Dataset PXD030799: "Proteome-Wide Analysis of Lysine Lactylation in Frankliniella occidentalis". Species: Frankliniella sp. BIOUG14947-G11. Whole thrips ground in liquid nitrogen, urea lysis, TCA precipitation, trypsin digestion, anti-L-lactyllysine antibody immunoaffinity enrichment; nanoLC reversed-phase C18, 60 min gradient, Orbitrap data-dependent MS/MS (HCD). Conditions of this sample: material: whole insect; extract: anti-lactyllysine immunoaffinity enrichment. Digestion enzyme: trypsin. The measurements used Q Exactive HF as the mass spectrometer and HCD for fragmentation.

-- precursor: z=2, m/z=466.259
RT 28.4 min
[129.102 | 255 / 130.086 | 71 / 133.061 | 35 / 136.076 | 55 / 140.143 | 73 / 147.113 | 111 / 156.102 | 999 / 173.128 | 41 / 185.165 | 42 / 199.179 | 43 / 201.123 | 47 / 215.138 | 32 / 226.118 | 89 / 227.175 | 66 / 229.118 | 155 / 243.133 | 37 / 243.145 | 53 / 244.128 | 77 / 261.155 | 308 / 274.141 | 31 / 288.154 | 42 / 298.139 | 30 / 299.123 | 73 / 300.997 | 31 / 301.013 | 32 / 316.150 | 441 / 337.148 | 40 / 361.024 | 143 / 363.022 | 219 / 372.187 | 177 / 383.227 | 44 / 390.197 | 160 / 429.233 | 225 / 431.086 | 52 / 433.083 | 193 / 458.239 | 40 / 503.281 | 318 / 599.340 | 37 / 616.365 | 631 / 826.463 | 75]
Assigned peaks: y1 (147.113), y2 (261.155), y3 (390.197), y4 (503.281), y5 (616.365), b2 (316.150), b3 (429.233), y1-H2O (129.102), y1-NH3 (130.086), y2-H2O (243.145), y2-NH3 (244.128), y3-H2O (372.187), y5-NH3 (599.340), b2-H2O (298.139), b2-NH3 (299.123), a2 (288.154), internal-LL-CO (199.179), internal-LE-CO (215.138), internal-LL (227.175), internal-LE (243.133)
Best candidate: DK[Lactyl]LLENK (prob. 90%)
Modified residues: lactylation on K2 | Formula: C40H70N10O15 | Explained intensity: 57% | Bond coverage: 5 of 6 | Source protein: 60S acidic ribosomal protein P0 (LOC113202923, A0A6J1RW12) | Precursor neutral mass: 930.503 Da